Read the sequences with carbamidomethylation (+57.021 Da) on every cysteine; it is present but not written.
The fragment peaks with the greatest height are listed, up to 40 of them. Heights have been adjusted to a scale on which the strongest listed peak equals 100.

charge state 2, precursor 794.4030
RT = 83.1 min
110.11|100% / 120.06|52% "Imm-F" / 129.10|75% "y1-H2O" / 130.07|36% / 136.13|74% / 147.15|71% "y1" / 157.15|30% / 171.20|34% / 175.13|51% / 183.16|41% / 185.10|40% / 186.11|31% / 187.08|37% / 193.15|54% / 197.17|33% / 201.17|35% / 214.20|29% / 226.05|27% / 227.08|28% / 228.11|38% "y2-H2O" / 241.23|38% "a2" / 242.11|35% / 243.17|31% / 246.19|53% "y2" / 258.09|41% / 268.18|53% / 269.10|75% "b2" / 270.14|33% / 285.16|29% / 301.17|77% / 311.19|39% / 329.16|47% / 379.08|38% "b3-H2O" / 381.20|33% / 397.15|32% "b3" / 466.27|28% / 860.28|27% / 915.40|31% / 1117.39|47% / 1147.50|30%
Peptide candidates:
1. HMQWFEAADLIVK: fairly confident, 90%
Matched intensity: 27% | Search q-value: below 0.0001 | Precursor neutral mass: 1586.791 Da | Residues the ladder does not order: H1-M2, W4-I11

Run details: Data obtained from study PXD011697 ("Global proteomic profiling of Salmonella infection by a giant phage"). Source species: Salmonella phage SPN3US. The sample: material: cells; medium: M9CA medium with glucose. Protease: trypsin. Measured on Orbitrap Fusion Lumos. Fragment masses are of low resolution, good to about 0.5 m/z.